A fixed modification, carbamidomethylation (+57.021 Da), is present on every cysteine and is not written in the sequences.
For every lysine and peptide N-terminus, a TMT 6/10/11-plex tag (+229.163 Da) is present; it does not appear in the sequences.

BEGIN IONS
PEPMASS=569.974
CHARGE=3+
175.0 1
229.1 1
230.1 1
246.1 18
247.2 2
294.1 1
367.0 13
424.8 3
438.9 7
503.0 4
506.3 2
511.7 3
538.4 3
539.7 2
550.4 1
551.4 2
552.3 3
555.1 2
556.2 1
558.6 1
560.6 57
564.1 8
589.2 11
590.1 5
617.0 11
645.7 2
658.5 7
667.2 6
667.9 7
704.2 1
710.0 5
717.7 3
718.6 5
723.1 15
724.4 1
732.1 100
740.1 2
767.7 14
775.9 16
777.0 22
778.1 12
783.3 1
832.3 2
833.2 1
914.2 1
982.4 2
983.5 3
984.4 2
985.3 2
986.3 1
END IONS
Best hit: KCEQDITEAR
Match probability: 99%
PTMs: only the fixed ones
Theoretical neutral mass: 1706.9027 Da
Intensity explained: 65%
From protein: Eisosome protein 1 (EIS1, Q05050)
Taxon: Saccharomyces cerevisiae
Order not fixed by the main ion series: K1-E3, T7-E8
Labelled peaks: 246.1 = y2 +AR, 589.2 = y5 +ITE, 438.9 = b3^2 +KCE, 503.0 = b4^2 +Q, 560.6 = b5^2 +D, 617.0 = b6^2 +I, 732.1 = b8^2 +TE, 767.7 = b9^2 +A, 658.5 = b7-H2O^2, 723.1 = b8-H2O^2, 564.1 = prec-H2O^3, 590.1 = y5 isotope

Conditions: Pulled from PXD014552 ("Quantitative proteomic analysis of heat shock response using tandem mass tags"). Organism(s): Saccharomyces cerevisiae. Recorded for this sample: run type: fraction series; method: TMT 2-plex, multinotch SPS-MS3, Orbitrap Fusion; fraction: fraction 15. Fragment masses are of low resolution, good to about 0.5 m/z.